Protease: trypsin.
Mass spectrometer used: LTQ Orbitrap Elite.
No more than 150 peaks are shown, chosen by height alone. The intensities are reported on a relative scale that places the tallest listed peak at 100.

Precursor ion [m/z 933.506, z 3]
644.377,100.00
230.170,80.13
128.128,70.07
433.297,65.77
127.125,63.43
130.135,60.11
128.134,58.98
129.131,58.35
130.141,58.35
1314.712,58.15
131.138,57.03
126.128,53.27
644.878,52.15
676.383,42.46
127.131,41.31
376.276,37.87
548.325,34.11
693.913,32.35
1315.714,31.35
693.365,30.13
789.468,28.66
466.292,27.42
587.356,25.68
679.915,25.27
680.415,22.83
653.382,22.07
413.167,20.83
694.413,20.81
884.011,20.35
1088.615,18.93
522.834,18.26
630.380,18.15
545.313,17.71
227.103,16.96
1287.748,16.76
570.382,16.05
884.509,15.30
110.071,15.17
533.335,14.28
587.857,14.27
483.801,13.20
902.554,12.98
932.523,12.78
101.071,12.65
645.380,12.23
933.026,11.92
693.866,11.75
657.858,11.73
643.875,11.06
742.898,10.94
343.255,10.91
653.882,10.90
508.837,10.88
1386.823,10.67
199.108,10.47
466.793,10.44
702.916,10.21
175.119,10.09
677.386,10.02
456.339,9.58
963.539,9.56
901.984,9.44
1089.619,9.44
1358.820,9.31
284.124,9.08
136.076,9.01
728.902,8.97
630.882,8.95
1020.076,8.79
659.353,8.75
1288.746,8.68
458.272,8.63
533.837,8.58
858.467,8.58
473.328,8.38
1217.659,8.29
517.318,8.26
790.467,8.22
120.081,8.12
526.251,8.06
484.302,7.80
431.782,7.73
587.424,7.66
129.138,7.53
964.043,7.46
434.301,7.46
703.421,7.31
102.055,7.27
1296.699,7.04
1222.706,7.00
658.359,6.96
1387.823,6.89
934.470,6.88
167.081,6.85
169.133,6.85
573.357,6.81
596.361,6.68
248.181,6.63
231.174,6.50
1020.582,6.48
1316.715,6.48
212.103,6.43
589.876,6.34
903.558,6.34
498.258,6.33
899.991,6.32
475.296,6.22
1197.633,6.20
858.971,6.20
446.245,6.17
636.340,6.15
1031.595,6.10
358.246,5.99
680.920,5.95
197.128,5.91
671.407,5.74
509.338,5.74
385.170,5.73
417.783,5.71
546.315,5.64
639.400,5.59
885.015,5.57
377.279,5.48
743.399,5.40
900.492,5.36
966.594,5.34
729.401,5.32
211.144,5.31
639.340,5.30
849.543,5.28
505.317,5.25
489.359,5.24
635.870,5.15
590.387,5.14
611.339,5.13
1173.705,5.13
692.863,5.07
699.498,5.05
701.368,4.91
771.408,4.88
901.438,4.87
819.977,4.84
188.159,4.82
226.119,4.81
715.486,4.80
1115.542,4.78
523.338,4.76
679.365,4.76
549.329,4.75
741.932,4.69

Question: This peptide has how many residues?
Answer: 18 residues in total.

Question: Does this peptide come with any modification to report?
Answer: Modified: yes (a TMT 6/10/11-plex tag on the N-terminus, a TMT 6/10/11-plex tag on K1, phosphorylation on S4 and a TMT 6/10/11-plex tag on K18).

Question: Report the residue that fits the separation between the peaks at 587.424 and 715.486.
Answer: The difference is 128.062, which corresponds to glutamine (Q), residue mass 128.059.

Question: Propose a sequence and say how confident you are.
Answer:
1. (tmt)-K(tmt)QFS(ph)LENVPEGELLQDGK(tmt) - confident, 99%

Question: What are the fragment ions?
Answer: y1 (376.276) | y2 (433.297) | y3 (548.325) | y4 (676.383) | y5 (789.468) | y6 (902.554) | y7 (1031.595) | y8 (1088.615) | y9 (1217.659) | y10 (1314.712) | y10^2+ (657.858) | b1 (587.424) | b2 (715.486) | b2^2+ (358.246) | b3^2+ (431.782) | b6^2+ (636.340) | b7^2+ (693.365) | b8^2+ (742.898) | y4-NH3 (659.353) | y10-H2O (1296.699) | b4-H3PO4^2+ (466.292) | b5-H3PO4^2+ (522.834) | b6-H3PO4 (1173.705) | b6-H3PO4^2+ (587.356) | b7-H3PO4 (1287.748) | b7-H3PO4^2+ (644.377) | b8-H3PO4 (1386.823) | b8-H3PO4^2+ (693.913) | b12-H3PO4^2+ (899.991) | internal VP-CO (169.133) | internal VP (197.128) | internal PE-CO (199.108) | internal PE (227.103) | internal PEG (284.124) | internal PEGE (413.167) | internal PEGEL (526.251) | internal PEGELL (639.340) | Q immonium (101.071) | E immonium (102.055) | F immonium (120.081) | cleaved tag (230.170) | tag reporter (126.128) | tag reporter (127.125) | tag reporter (127.131) | tag reporter (128.128) | tag reporter (128.134) | tag reporter (129.131) | tag reporter (129.138) | tag reporter (130.135) | tag reporter (130.141) | tag reporter (131.138) | cleaved tag 13C (231.174) | y1 13C (377.279) | y2 13C (434.301) | b4-H3PO4^2+ 13C (466.793) | b5-H3PO4^2+ 13C (523.338) | y3 13C (549.329) | b6-H3PO4^2+ 13C (587.857) | b7-H3PO4^2+ 13C (644.878) | b7-H3PO4^2+ 13C2 (645.380) | y10^2+ 13C (658.359) | y4 13C (677.386) | b7^2+ 13C (693.866) | b8-H3PO4^2+ 13C (694.413) | b8^2+ 13C (743.399) | y5 13C (790.467) | b12-H3PO4^2+ 13C (900.492) | y6 13C (903.558) | y8 13C (1089.619) | b7-H3PO4 13C (1288.746) | y10 13C (1315.714) | y10 13C2 (1316.715) | b8-H3PO4 13C (1387.823)

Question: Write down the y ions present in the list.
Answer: y1, y2, y3, y4, y5, y6, y7, y8, y9 and y10.

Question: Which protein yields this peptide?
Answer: NEDD4-binding protein 1 (N4bp1, D3ZT79), residues 297 to 314.

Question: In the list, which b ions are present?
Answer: b1, b2, b3, b6, b7 and b8.